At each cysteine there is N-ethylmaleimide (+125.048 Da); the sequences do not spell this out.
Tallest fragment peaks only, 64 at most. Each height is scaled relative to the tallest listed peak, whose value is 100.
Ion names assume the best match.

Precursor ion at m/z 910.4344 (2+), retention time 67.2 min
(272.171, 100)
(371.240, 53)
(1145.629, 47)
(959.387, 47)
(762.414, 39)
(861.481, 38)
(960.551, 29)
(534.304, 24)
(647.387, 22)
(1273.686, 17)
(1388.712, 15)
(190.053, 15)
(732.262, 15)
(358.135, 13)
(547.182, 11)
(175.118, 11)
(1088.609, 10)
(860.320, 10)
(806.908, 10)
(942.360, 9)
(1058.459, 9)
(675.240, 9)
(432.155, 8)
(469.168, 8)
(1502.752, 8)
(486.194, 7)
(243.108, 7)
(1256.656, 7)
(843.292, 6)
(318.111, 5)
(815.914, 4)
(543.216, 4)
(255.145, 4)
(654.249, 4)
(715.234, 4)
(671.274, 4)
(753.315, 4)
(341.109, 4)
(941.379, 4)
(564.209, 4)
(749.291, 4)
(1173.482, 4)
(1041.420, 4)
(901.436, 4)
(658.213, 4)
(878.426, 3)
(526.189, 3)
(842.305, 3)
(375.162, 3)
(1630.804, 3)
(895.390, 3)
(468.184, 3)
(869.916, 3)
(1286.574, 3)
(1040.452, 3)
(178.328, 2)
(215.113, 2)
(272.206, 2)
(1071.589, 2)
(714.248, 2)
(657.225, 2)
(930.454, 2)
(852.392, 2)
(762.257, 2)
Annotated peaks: 175.12 is y1, 272.17 is y2, 371.24 is y3, 534.30 is y4, 647.39 is y5, 762.41 is y6, 861.48 is y7, 960.55 is y8, 1088.61 is y9, 1145.63 is y10, 1273.69 is y11, 1388.71 is y12, 1502.75 is y13, 1630.80 is y14, 815.91 is y14++, 190.05 is b1, 318.11 is b2, 432.16 is b3, 547.18 is b4, 675.24 is b5, 732.26 is b6, 860.32 is b7, 959.39 is b8, 1058.46 is b9, 1173.48 is b10, 1286.57 is b11, 255.15 is y2-NH3, 1071.59 is y9-NH3, 1256.66 is y11-NH3, 806.91 is y14-H2O++, 657.23 is b5-H2O, 658.21 is b5-NH3, 714.25 is b6-H2O, 715.23 is b6-NH3, 842.31 is b7-H2O, 843.29 is b7-NH3, 895.39 is b8-CH4SO, 941.38 is b8-H2O, 942.36 is b8-NH3, 1040.45 is b9-H2O, 1041.42 is b9-NH3, 901.44 is precursor-H2O++, 215.11 is QN-CO internal, 243.11 is QN internal, 358.14 is QND internal, 486.19 is QNDQ internal
Likeliest peptide: [Acetyl]-M[Oxidation]QNDQGQVVDLYVPR (confident, 99%)
Modifications: acetylation on the N-terminus and oxidation on M1 | Formula: C77H122N22O27S | Order not fixed by the main ion series: none

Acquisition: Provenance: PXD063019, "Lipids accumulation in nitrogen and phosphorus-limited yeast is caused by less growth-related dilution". The study covers Yarrowia lipolytica and Rhodotorula toruloides. Proteins were subjected to digestion with trypsin. The data were collected using HCD fragmentation.